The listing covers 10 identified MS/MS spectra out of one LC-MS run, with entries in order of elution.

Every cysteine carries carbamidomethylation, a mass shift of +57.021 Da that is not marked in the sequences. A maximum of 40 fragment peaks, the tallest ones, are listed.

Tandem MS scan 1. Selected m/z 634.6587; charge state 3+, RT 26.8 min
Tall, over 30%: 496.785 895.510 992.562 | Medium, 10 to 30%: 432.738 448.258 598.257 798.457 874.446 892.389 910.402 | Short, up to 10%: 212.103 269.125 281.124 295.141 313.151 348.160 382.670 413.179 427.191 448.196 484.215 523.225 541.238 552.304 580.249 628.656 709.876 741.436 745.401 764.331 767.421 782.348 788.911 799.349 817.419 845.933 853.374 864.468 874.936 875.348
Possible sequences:
#1 GPGGGSAGGPSQPPGGGGPGIRK	secure, 99%
Modified residues: none
Bond coverage: 13 of 22
Order taken from the database: G1-P2, P10-S11, G16-K23
What each peak is: y8 = 741.436; y9 +G = 798.457; y10 +P = 895.510; y10++ = 448.258; y11 +P = 992.562; y11++ = 496.785; y16++ = 709.876; y17++ +A = 745.401; y18++ +S = 788.911; y19++ +G = 817.419; y20++ +G = 845.933; y21++ +G = 874.446; b3 +GPG = 212.103; b4 +G = 269.125; b6 +GS = 413.179; b7 +A = 484.215; b8 +G = 541.238; b9 +G = 598.257; b11 +PS = 782.348; b12 +Q = 910.402; y12-NH3++ = 552.304; b8-H2O = 523.225; b9-H2O = 580.249; b11-H2O = 764.331; b12-H2O = 892.389; precursor-H2O+++ = 628.656; PSQ-H2O internal = 295.141; PSQ internal = 313.151; PGGGSA internal = 427.191

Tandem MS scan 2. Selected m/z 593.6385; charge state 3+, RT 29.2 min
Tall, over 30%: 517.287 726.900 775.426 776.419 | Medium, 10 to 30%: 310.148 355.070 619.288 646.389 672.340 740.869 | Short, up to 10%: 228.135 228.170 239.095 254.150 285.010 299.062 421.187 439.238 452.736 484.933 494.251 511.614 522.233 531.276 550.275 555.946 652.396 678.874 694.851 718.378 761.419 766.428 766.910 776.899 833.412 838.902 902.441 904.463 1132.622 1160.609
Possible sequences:
#1 INAHGLRDPSVPTGGCK	secure, 99%
Modified residues: only the fixed ones
Bond coverage: 9 of 16
Order taken from the database: G5-D8, P9-S10, G14-K17
What each peak is: y4 = 421.187; y5 +T = 522.233; y6 +P = 619.288; y6++ = 310.148; y9 +PSV = 902.441; y13++ = 672.340; y14++ +H = 740.869; y14+++ = 494.251; y16++ +NA = 833.412; y16+++ = 555.946; b2 +IN = 228.135; b8++ = 439.238; b10++ +PS = 531.276; b11 +V = 1160.609; a11 = 1132.622

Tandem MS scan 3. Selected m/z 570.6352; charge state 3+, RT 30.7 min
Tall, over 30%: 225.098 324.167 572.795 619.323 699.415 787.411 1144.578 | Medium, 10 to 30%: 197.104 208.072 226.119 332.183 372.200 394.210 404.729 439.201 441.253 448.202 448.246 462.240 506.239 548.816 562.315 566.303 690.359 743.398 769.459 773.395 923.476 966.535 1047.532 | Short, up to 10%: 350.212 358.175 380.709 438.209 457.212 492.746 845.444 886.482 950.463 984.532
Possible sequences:
#1 SHVNKPPYPALGGNMK	secure, 99%
Modified residues: none
Bond coverage: 10 of 15
Order taken from the database: S1-H2, G12-K16
What each peak is: y5 = 506.239; y6 +L = 619.323; y7 +A = 690.359; y8 +P = 787.411; y8++ = 394.210; y10 +PY = 1047.532; y11 +P = 1144.578; y11++ = 572.795; y14++ +VNK = 743.398; b2 +SH = 225.098; b3 +V = 324.167; b4 +N = 438.209; b5 +K = 566.303; b6++ +P = 332.183; b7++ +P = 380.709; b8 +Y = 923.476; b8++ = 462.240; b7-NH3++ = 372.200; a2 = 197.104; PPY internal = 358.175

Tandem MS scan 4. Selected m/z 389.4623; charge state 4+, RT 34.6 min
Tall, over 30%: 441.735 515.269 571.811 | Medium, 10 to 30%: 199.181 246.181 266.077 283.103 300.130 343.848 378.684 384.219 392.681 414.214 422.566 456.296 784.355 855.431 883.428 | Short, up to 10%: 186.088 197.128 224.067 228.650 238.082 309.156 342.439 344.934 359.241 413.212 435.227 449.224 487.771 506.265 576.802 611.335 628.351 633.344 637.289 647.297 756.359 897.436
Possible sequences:
#1 NGQLLFDRPMHVK	secure, 99%
Modified residues: none
Bond coverage: 7 of 12
Order taken from the database: N1-Q3, P9-H11, V12-K13
What each peak is: y2 +VK = 246.181; y5 +PMH = 611.335; y6++ +R = 384.219; y7++ +D = 441.735; y8++ +F = 515.269; y8+++ = 343.848; y9++ +L = 571.811; y10++ +L = 628.351; b3 +NGQ = 300.130; b4 +L = 413.212; y8-H2O++ = 506.265; b3-NH3 = 283.103; GQ internal = 186.088

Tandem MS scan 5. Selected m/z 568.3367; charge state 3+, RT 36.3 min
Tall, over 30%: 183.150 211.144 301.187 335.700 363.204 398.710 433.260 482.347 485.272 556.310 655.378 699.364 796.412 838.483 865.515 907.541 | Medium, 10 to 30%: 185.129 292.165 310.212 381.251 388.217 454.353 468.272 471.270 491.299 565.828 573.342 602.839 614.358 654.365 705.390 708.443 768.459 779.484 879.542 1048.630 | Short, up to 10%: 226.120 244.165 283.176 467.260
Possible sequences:
#1 ALYKPPPAPLVAPSPGK	secure, 99%
Modified residues: none
Bond coverage: 11 of 16
Order taken from the database: A1-L2, Y3-K4, P7-A8, P15-K17
What each peak is: y3 +PGK = 301.187; y4 +S = 388.217; y5 +P = 485.272; y6 +A = 556.310; y7 +V = 655.378; y8 +L = 768.459; y9 +P = 865.515; y9++ = 433.260; y12++ +PPA = 565.828; y13++ +P = 614.358; b2 +AL = 185.129; b5 +YKP = 573.342; b6++ +P = 335.700; b8 +PA = 838.483; b9++ +P = 468.272; b10 +L = 1048.630; y3-H2O = 283.176; y5-H2O = 467.260; PL-CO internal = 183.150; PL internal = 211.144; YK internal = 292.165; PLV internal = 310.212; PPPA internal = 363.204; APLV internal = 381.251

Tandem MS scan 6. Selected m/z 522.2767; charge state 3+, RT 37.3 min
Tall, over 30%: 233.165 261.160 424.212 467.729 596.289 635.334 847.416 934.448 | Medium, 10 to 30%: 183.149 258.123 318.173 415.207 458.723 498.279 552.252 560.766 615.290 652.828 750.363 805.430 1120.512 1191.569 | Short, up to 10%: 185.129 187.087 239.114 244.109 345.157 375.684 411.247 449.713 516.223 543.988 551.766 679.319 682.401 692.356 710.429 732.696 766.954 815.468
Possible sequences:
#1 IFIAWSPDHSHVR	secure, 99%
Modified residues: none
Bond coverage: 9 of 12
Order taken from the database: I1-F2, H11-R13
What each peak is: y3 +HVR = 411.247; y4 +S = 498.279; y5 +H = 635.334; y5++ = 318.173; y6 +D = 750.363; y6++ = 375.684; y7 +P = 847.416; y7++ = 424.212; y8 +S = 934.448; y8++ = 467.729; y9++ +W = 560.766; y10 +A = 1191.569; y10++ = 596.289; y11++ +I = 652.828; b2 +IF = 261.160; y7-H2O++ = 415.207; y8-H2O++ = 458.723; y9-H2O++ = 551.766; y9-NH3++ = 552.252; a2 = 233.165; IA internal = 185.129; AW internal = 258.123; AWS internal = 345.157

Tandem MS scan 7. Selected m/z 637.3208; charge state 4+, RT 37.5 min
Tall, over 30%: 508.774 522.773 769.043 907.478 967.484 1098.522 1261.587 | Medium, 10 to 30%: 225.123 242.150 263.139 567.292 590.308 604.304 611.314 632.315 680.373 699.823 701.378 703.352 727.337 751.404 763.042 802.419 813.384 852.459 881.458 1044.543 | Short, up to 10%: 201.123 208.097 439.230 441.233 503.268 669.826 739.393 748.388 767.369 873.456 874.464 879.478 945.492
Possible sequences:
#1 LQPGAPRPYPAHYMDTAIQTYR	probable, 90%
Modified residues: none
Bond coverage: 10 of 21
Order taken from the database: L1-Q2, P3-A11, T20-R22
What each peak is: y3 +TYR = 439.230; y4 +Q = 567.292; y5 +I = 680.373; y6 +A = 751.404; y7 +T = 852.459; y8 +D = 967.484; y9 +M = 1098.522; y10 +Y = 1261.587; y11++ +H = 699.823; y20+++ = 769.043; b2 +LQ = 242.150; b19+++ = 703.352; b2-NH3 = 225.123

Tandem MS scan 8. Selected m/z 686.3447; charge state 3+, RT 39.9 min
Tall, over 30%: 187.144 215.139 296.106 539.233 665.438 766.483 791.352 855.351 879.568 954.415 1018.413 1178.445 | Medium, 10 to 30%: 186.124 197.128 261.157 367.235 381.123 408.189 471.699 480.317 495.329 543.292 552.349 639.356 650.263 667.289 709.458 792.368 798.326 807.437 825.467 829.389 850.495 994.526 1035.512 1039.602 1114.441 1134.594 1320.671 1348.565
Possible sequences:
#1 TIGKPVLGICYGMQMM[Oxidation]NK	probable, 90%
#2 TIGKPVLGICYGMQM[Oxidation]MNK	outside chance, 10%
Localization is not certain.
Modified residues: oxidation on M16
Bond coverage: 12 of 17
Order taken from the database: T1-I2, G3-K4, P5-L7, N17-K18
What each peak is for the leading candidate: y2 +NK = 261.157; y3 +M[Oxidation] = 408.189; y4 +M = 539.233; y5 +Q = 667.289; y6 +M = 798.326; y7 +G = 855.351; y8 +Y = 1018.413; y9 +C = 1178.445; y11 +GI = 1348.565; y14++ +PVL = 829.389; b2 +TI = 215.139; b7 = 709.458; b8 +G = 766.483; b9 +I = 879.568; b10 +C = 1039.602; y5-NH3 = 650.263; y7-CH4SO = 791.352; y8-CH4SO = 954.415; y9-CH4SO = 1114.441; b2-H2O = 197.128; a2 = 187.144; GK internal = 186.124; PVLG internal = 367.235; CYG internal = 381.123; PVLGI internal = 480.317

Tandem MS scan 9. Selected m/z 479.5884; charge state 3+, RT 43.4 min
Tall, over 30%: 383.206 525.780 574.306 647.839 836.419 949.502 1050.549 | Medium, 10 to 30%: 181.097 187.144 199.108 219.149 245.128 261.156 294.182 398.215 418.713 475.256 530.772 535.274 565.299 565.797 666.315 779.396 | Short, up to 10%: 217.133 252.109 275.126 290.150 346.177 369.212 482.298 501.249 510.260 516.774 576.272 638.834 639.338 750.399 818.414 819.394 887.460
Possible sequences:
#1 [Carbamyl]-VFPTLGIMHHNK	secure, 99%
Modified residues: carbamylation on the N-terminus
Bond coverage: 10 of 11
Order taken from the database: N11-K12
What each peak is: y2 +NK = 261.156; y3 +H = 398.215; y4 +H = 535.274; y5 +M = 666.315; y6 +I = 779.396; y7 +G = 836.419; y7++ = 418.713; y8 +L = 949.502; y8++ = 475.256; y9 +T = 1050.549; y9++ = 525.780; y10++ +P = 574.306; y10+++ = 383.206; y11++ +F = 647.839; b2 +[Carbamyl]-VF = 290.150; y7-NH3 = 819.394; y9-H2O++ = 516.774; y10-H2O++ = 565.299; y10-NH3++ = 565.797; y11-H2O++ = 638.834; PT-H2O internal = 181.097; PT internal = 199.108; FP-CO internal = 217.133; FP internal = 245.128; HN internal = 252.109; HH internal = 275.126; FPT internal = 346.177; PTLG internal = 369.212; PTLGI internal = 482.298; y11-H2O++ iso1 = 639.338

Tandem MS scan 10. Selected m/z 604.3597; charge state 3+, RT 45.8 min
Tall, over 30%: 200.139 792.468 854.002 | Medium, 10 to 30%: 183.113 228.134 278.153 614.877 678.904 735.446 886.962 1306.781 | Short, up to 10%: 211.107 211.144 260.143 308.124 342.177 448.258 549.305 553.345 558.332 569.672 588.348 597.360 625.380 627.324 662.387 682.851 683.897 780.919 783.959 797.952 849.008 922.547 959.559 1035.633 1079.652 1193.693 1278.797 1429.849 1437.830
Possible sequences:
#1 NINLQLRPSLITGIMK	secure, 99%
Modified residues: none
Bond coverage: 11 of 15
Order taken from the database: P8-L10, G13-I14, M15-K16
What each peak is: y2 +MK = 278.153; y4 +GI = 448.258; y5 +T = 549.305; y6 +I = 662.387; y9 +PSL = 959.559; y10++ +R = 558.332; y11++ +L = 614.877; y12++ +Q = 678.904; y13++ +L = 735.446; y14++ +N = 792.468; y15++ +I = 849.008; b2 +NI = 228.134; b3 +N = 342.177; y2-H2O = 260.143; y14-NH3++ = 783.959; b2-NH3 = 211.107; a2 = 200.139

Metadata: Species of origin: Homo sapiens. Conditions of this sample: run type: fraction series; material: cell lysate tryptic digest; method: 2D SCX-RP UHPLC-MS/MS, short gradients; fraction: SCX 500 mM salt step. The data were collected using HCD fragmentation.